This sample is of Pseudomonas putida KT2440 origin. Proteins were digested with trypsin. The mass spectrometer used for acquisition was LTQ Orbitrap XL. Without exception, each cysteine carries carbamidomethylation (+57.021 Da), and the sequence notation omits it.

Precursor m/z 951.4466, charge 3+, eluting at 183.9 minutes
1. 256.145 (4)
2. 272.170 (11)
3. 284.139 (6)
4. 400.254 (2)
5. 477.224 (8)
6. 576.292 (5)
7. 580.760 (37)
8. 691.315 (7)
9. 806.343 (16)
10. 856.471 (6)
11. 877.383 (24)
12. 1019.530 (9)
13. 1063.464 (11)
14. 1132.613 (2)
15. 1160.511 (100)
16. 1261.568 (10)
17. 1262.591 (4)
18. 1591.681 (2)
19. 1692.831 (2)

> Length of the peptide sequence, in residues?
It has 25 residues.

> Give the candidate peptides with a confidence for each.
AVGKWNSLYLESDQTPWADDVACAR - 99%

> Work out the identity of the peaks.
internal PW-CO 256.145
internal PW 284.139
y4 477.224
y5 576.292
y10++ 580.760
y6 691.315
y7 806.343
b8 856.471
y8 877.383
b9 1019.530
y9 1063.464
b10 1132.613
y10 1160.511
y11 1261.568
y14 1591.681
b15 1692.831